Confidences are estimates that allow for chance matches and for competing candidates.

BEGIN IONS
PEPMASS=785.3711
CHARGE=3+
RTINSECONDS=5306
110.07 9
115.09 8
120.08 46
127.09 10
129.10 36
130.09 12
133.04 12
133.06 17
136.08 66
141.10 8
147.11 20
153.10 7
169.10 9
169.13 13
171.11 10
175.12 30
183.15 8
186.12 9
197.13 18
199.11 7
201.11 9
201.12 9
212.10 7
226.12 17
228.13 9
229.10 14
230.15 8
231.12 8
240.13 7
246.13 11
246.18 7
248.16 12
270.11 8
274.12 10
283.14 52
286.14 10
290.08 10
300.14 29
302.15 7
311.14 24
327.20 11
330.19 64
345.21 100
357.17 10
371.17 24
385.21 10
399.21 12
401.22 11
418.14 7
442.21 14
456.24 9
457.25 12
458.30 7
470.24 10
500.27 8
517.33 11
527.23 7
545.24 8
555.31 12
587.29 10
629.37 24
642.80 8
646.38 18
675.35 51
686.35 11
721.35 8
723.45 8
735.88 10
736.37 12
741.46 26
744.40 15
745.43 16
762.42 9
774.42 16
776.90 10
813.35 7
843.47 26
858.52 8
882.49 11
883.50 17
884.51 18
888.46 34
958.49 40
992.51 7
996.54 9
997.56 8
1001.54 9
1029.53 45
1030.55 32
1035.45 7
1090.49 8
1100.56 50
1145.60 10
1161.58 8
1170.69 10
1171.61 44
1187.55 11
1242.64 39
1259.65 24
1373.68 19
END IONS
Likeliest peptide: AAIC[Carbamidomethyl]EQGTFGGTC[Carbamidomethyl]LNVGC[Carbamidomethyl]IPTK
Reliability: 0.99
Monoisotopic mass: 2353.0865 Da | Precursor mass error: +2.1 ppm | Share of listed intensity explained: 26% | Bonds covered: 11 of 21 | Taxon: Mycobacterium tuberculosis | Observed mass: 2353.091 Da
Explained peaks: 115.09 (a2) | 120.08 (imm. F) | 129.10 (y1-H2O) | 130.09 (y1-NH3) | 133.04 (imm. C(cam)) | 147.11 (y1) | 230.15 (y2-H2O) | 248.16 (y2) | 327.20 (y3-H2O) | 345.21 (y3) | 371.17 (int C[Carbamidomethyl]IP) | 418.14 (int C[Carbamidomethyl]EQ) | 458.30 (y4) | 527.23 (b5-H2O) | 545.24 (b5) | 675.35 (y6) | 774.42 (y7) | 888.46 (y8) | 1001.54 (y9) | 1035.45 (b10) | 1161.58 (y10)
Further peaks fit a co-eluting peptide: VPMAAAADVDAAVAAAR (2+, m/z 785.41): 175.12 (y1) | 197.13 (b2) | 399.21 (b4) | 470.24 (b5) | 629.37 (y7) | 744.40 (y8) | 843.47 (y9) | 958.49 (y10) | 1029.53 (y11) | 1100.56 (y12) | 1171.61 (y13) | 1242.64 (y14) | 1373.68 (y15)

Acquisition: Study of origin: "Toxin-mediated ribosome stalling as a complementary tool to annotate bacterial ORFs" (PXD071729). The sample under study is from Mycobacterium tuberculosis H37Rv. Enzyme used for proteolysis: trypsin. Run on Orbitrap Eclipse.